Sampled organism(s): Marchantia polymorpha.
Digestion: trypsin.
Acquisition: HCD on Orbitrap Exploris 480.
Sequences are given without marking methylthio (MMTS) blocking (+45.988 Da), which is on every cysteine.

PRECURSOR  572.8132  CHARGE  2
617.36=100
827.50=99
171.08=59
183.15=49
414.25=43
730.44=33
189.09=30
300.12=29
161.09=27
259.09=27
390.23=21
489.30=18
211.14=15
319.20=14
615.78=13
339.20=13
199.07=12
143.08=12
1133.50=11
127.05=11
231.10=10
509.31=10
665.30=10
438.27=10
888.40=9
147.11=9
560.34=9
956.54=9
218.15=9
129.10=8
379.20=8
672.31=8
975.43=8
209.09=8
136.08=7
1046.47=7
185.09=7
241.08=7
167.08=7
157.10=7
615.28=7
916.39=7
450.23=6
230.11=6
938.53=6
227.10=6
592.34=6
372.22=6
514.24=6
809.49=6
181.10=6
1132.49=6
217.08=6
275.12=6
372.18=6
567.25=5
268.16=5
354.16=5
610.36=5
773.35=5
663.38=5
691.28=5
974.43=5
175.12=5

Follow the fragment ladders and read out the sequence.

The precursor appears at m/z 572.8132 with charge 2+; its neutral mass is 1143.612 Da.

y series, reading in from the C-terminus, initial value water plus a proton (19.018):
y1 147.11: +128.09 = K
y2 218.15: +71.04 = A
y3 319.20: +101.05 = T
y4 390.23: +71.03 = A
y5 489.30: +99.07 = V
y6 560.34: +71.04 = A
y7 617.36: +57.02 = G
y8 730.44: +113.08 = L/I
y9 827.50: +97.06 = P
y10 956.54: +129.04 = E
Beyond the last y ion, up to the whole peptide (MH+): 188.08 = perhaps G + M, or S + T (order unknown)

Sequence with mass gaps: (188.08 Da)EPLGAVATAK. I and L are not distinguished.

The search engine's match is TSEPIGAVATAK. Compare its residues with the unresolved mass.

Gap 188.08 -> TS (188.080)
The whole peptide comes to 1143.614 Da, against 1143.612 measured.

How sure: secure, 99%
Peak annotations: y1-18 at 129.10 | y1 at 147.11 | a2 at 161.09 | b2-18 at 171.08 | internal-PI-28 at 183.15 | b2 at 189.09 | internal-SE-18 at 199.07 | internal-EP-18 at 209.09 | internal-PI at 211.14 | internal-SE at 217.08 | y2 at 218.15 | internal-EP at 227.10 | internal-PIG at 268.16 | b3-18 at 300.12 | y3 at 319.20 | internal-PIGA at 339.20 | y4-18 at 372.22 | y4 at 390.23 | y9^2 at 414.25 | internal-PIGAV at 438.27 | y5 at 489.30 | internal-PIGAVA at 509.31 | y6 at 560.34 | y7 at 617.36 | y8 at 730.44 | y9-18 at 809.49 | y9 at 827.50 | y10-18 at 938.53 | y10 at 956.54
Looks chimeric with: EELLPSASNTGHESSR, 3+, precursor 571.94. Ions: y1 at 175.12 | b2 at 259.09 | b3 at 372.18 | y5 at 615.28 | y6 at 672.31 | y7 at 773.35 | y9 at 974.43 | y11 at 1132.49